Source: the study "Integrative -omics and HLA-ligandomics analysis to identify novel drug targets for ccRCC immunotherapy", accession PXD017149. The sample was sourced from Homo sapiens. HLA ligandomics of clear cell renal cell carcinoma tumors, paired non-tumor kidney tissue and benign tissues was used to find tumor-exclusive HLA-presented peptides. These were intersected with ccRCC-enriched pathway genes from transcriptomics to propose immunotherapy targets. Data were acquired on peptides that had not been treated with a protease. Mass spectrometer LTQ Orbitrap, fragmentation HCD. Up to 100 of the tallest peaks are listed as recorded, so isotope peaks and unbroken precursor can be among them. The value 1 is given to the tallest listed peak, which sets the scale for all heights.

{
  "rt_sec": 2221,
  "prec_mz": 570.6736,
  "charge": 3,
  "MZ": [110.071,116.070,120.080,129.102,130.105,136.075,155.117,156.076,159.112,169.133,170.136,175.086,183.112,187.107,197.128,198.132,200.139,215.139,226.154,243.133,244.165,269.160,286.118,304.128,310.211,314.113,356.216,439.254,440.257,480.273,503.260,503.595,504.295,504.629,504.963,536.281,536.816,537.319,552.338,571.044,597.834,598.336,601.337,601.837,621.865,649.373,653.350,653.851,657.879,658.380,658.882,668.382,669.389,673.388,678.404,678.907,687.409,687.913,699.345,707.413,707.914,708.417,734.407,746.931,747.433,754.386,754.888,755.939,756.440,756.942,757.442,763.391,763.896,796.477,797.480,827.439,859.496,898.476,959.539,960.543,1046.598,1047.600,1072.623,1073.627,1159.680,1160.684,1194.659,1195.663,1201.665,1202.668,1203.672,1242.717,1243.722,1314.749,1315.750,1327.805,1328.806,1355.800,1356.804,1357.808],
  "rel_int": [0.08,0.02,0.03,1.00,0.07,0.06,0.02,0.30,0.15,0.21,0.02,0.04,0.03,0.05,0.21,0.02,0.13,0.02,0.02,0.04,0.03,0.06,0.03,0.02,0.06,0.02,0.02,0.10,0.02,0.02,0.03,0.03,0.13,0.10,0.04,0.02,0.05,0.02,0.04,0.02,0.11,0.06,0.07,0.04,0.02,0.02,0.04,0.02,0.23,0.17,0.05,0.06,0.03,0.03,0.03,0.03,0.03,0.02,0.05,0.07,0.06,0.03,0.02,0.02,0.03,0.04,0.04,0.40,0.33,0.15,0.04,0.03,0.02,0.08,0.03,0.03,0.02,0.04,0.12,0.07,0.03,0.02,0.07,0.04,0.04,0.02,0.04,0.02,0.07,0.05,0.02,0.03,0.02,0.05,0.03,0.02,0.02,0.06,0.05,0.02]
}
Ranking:
* AKPVIELYKSRGVLH: high, 99%
Chemical formula: C79H132N22O20; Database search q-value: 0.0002; Protein's organism: Homo sapiens; Observed mass: 1708.999 Da
Fragment matches:
156.076	y1 +H
269.160	y2 +L
668.382	y6
796.477	y7 +K
959.539	y8 +Y
480.273	y8 2+
1072.623	y9 +L
536.816	y9 2+
1201.665	y10 +E
601.337	y10 2+
1314.749	y11 +I
657.879	y11 2+
707.413	y12 2+ +V
755.939	y13 2+ +P
504.295	y13 3+
200.139	b2 +AK
746.931	y13-H2O 2+
747.433	y13-NH3 2+
183.112	b2-NH3
310.211	internal-PVI
356.216	internal-IEL
439.254	internal-PVIE
552.338	internal-PVIEL
110.071	imm(H)
136.075	imm(Y)
440.257	internal-PVIE isotope
504.629	y13 3+ isotope
504.963	y13 3+ 2nd isotope
537.319	y9 2+ isotope
601.837	y10 2+ isotope
658.380	y11 2+ isotope
658.882	y11 2+ 2nd isotope
669.389	y6 isotope
707.914	y12 2+ isotope
708.417	y12 2+ 2nd isotope
756.440	y13 2+ isotope
756.942	y13 2+ 2nd isotope
757.442	y13 2+ 3rd isotope
797.480	y7 isotope
960.543	y8 isotope
1073.627	y9 isotope
1202.668	y10 isotope
1203.672	y10 2nd isotope
1315.750	y11 isotope